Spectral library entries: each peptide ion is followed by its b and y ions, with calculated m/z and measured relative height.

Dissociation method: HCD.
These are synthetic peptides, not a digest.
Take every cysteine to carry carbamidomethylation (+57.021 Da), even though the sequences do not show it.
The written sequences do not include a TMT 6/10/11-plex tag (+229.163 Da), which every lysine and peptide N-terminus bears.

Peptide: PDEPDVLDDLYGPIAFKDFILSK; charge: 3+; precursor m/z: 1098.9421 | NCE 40
376.276	28	y1
442.250	100	b2
463.308	27	y2
571.292	52	b3
576.392	31	y3
654.918	6	y7^2
689.476	13	y4
728.452	8	y8^2
763.971	13	y9^2
783.372	74	b5
836.544	25	y5
869.039	11	y11^2
882.441	41	b6
897.550	17	y12^2
995.525	12	b7
1110.552	22	b8
1225.579	54	b9
1308.829	10	y7
1338.663	19	b10
1501.726	6	b11
1526.935	7	y9
1558.747	6	b12

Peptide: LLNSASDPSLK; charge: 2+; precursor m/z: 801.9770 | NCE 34
343.254	24	b1
376.276	19	y1
456.338	14	b2
489.360	5	y2
570.381	9	b3
576.392	2	y3
657.413	7	b4
673.445	100	y4
728.450	7	b5
788.472	4	y5
815.482	5	b6
875.504	6	y6
930.509	62	b7
946.541	4	y7
1033.573	4	y8
1114.594	3	b9
1147.616	6	y9
1227.678	3	b10
1260.700	6	y10

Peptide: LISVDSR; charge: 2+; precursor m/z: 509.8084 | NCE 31
175.119	8	y1
262.151	100	y2
343.254	7	b1
456.338	5	b2
543.370	3	b3
563.278	2	y5
642.439	3	b4
676.362	4	y6
757.466	83	b5
844.498	4	b6

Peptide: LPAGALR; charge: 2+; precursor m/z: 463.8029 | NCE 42
175.119	100	y1
288.203	6	y2
292.679	2	y6^2
343.254	65	b1
359.240	2	y3
416.262	8	y4
440.307	3	b2
487.299	11	y5
511.344	7	b3
568.366	37	b4
584.352	81	y6
639.403	33	b5

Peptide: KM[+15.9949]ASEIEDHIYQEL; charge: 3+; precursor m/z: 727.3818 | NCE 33
132.102	6	y1
261.145	2	y2
294.218	2	b1^2
389.203	3	y3
403.254	1	b3^2
511.291	7	b5^2
552.266	2	y4
567.833	6	b6^2
587.428	2	b1
632.355	9	b7^2
689.868	100	b8^2
758.398	42	b9^2
814.940	7	b10^2
896.471	2	b11^2
1378.729	3	b8

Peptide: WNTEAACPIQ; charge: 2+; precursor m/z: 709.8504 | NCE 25
147.076	51	y1
260.160	6	y2
357.213	87	y3
517.244	17	y4
530.292	4	b2
631.340	4	b3
760.383	15	b4
831.420	17	b5
902.457	44	b6
1062.488	100	b7
1272.624	21	b9

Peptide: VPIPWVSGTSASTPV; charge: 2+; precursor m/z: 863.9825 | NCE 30
215.139	100	y2
316.187	8	y3
329.239	20	b1
426.291	2	b2
539.375	56	b3
636.428	1	b4
822.508	21	b5
921.576	27	b6
1008.608	8	b7
1065.629	5	b8
1166.677	4	b9
1253.709	3	b10
1324.746	5	b11
1411.778	4	b12
1512.826	8	b13

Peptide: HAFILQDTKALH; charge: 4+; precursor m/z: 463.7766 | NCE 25
156.077	36	y1
219.637	6	b2^2
269.161	6	y2
293.171	32	b3^2
340.198	5	y3
349.713	26	b4^2
367.229	17	b1
385.563	13	y8^3
399.755	9	y5^2
406.255	10	b5^2
438.266	36	b2
457.269	31	y6^2
470.284	5	b6^2
504.969	6	b9^3
521.298	49	y7^2
527.798	5	b7^2
528.648	7	b10^3
577.840	100	y8^2
585.335	58	b3
634.382	39	y9^2
698.419	36	b4
707.916	6	y10^2
811.503	5	b5

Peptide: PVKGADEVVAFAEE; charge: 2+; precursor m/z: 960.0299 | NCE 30
148.060	1	y1
277.103	4	y2
348.140	4	y3
426.291	1	b2
495.209	3	y4
566.246	2	y5
578.342	15	b7^2
627.877	34	b8^2
665.314	1	y6
677.411	58	b9^2
712.929	100	b10^2
783.549	2	b3
786.464	39	b11^2
821.982	27	b12^2
886.503	18	b13^2
1026.635	2	b6
1155.677	1	b7
1254.746	3	b8
1353.814	3	b9
1424.851	2	b10

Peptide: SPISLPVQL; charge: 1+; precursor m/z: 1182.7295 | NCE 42
132.102	2	y1
260.160	5	y2
317.202	100	b1
414.255	9	b2
456.282	3	y4
527.339	46	b3
614.371	61	b4
727.455	6	b5